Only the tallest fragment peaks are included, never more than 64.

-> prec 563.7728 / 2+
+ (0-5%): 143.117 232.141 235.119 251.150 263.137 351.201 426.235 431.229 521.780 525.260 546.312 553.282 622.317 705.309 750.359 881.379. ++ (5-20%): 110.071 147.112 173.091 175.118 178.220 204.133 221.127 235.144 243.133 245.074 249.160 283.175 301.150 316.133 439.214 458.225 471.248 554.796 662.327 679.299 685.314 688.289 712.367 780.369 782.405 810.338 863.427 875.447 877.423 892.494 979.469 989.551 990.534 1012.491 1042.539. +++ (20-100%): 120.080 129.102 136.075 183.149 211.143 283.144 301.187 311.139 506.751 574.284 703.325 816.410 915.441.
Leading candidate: FYIEGSEPGK 99%
PTMs: none; Molecular formula: C52H75N11O17; Precursor mass error: -2.8 ppm; Bond coverage: 7 of 9; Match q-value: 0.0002; Protein match: Mitochondrial import inner membrane translocase subunit Tim21 (TIMM21, Q9BVV7); Species: Homo sapiens
What each peak is:
120.080: Imm-F
129.102: y(1)-H2O
136.075: Imm-Y
147.112: y(1)
204.133: y(2)
243.133: internal IE
283.144: a(2)
283.175: y(3)-H2O
301.187: y(3)
311.139: b(2)
574.284: y(6)
679.299: b(6)-H2O
685.314: y(7)-H2O
703.325: y(7)
816.410: y(8)
979.469: y(9)

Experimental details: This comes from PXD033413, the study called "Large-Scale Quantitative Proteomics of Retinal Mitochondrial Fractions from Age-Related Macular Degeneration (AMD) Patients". The sample under study is from Homo sapiens. Enzymatic digestion was performed using trypsin. The instrument used was Orbitrap Fusion Lumos.